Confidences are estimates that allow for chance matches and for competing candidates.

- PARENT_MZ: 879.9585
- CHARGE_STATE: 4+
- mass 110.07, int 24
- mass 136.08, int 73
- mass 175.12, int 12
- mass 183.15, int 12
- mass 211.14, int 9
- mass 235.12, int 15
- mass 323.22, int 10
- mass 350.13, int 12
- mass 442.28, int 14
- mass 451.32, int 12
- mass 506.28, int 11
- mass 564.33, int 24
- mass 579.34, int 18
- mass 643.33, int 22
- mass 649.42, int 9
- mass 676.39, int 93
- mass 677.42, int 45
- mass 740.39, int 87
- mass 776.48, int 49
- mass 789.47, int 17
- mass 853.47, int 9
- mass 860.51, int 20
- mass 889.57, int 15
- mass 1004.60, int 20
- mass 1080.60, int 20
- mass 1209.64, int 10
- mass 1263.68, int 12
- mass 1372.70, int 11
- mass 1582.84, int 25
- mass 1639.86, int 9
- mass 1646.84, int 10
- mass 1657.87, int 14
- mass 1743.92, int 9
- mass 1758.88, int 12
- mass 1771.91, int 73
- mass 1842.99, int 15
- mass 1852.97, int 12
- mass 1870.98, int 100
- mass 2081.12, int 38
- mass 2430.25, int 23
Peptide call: (+304.21)-TTGIVLDSGDGVTHNVPIYEGYALPHAIM(+15.99)R - 99%
Calculated mass: 3515.8043 Da
Precursor mass error: +0.2 ppm
Explained intensity: 97%
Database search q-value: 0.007
Neutral mass: 3515.805 Da
Assignments:
110.07  H immonium
136.08  Y immonium
175.12  y1
183.15  internal PI-CO
211.14  internal PI
235.12  internal PH
350.13  internal YEG
442.28  y4-CH4SO
506.28  y4
564.33  b3
579.34  y5-CH4SO
643.33  y5
649.42  a4
676.39  y6-CH4SO
677.42  b4
740.39  y6
776.48  b5
789.47  y7-CH4SO
853.47  y7
860.51  y8-CH4SO
889.57  b6
1004.60  b7
1080.60  y10-CH4SO
1209.64  y11-CH4SO
1263.68  b10
1372.70  y12-CH4SO
1582.84  y14-CH4SO
1639.86  b14-H2O
1646.84  y14
1657.87  b14
1743.92  a15
1771.91  b15
1842.99  a16
1852.97  b16-H2O
1870.98  b16
2081.12  b18
2430.25  b21

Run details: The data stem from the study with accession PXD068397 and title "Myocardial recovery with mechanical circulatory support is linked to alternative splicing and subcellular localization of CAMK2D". Species: Homo sapiens. Protease for the digest: trypsin. Spectra from Q Exactive HF-X. Charge deconvolution was applied to those fragments whose charge was readable.